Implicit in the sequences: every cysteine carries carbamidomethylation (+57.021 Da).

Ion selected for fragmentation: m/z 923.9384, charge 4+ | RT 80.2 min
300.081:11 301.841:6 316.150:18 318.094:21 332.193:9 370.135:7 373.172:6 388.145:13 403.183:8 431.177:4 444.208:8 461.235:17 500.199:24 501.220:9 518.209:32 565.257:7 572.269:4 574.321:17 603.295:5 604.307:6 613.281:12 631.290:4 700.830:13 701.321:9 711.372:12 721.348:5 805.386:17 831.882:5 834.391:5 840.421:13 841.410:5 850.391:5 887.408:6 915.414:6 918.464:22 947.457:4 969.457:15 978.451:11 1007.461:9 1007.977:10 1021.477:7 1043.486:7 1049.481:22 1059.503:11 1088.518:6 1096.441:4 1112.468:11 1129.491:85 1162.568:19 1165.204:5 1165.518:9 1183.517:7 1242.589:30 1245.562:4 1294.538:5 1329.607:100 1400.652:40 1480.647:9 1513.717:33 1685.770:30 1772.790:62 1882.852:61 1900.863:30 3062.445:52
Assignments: y_3 = 332.193, y_4 = 461.235, y_5 = 574.321, y_6 = 711.372, y_7 = 840.421, y_8 = 969.457, y_9 = 1129.491, y_9 2+ = 565.257, y_10 = 1242.589, y_11 = 1329.607, y_12 = 1400.652, y_12 2+ = 700.830, y_13 = 1513.717, y_15 = 1685.770, y_16 = 1772.790, y_17 = 1900.863, y_18 2+ = 1007.461, y_28 = 3062.445, y_28 3+ = 1021.477, b_3 = 316.150, b_4 = 403.183, b_5 = 518.209, b_6 = 631.290, y_4-NH3 = 444.208, y_9-NH3 = 1112.468, y_15-H2O 2+ = 834.391, y_17-H2O = 1882.852, y_21-H2O 2+ = 1162.568, b_5-H2O = 500.199, b_6-H2O = 613.281, b_16-NH3 2+ = 831.882, a_6 = 603.295, internal DSD-H2O = 300.081, internal DSD = 318.094, internal SDIG = 373.172, internal QSGD = 388.145, internal IDSD = 431.177
Match: SIDSDIGSATEKFEQAIQSGDIASICEEHIENAK, 99%
Modifications: only the fixed ones
Error: +2.3 ppm
Backbone bonds with an ion: 19 of 33
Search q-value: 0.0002
Protein: Protein transport protein SEC31 (SMACR_06728, A0A8S8ZL78)
Residues: 390-423
Peptide ends: one end was not made by the enzyme
Order not shown by the fragments: S1-D3, G7-A16, G20-D21, N32-K34

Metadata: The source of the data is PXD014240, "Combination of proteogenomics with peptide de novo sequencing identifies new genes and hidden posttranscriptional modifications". The biological material was derived from Sordaria macrospora. Experimental condition: strain: R19027 (wild type); genotype: wild type; genome: PRJNA391581; material: mycelium; time: 7 days; medium: BMM liquid medium; method: trypsin digestion, pH 8. The proteins were cleaved with trypsin.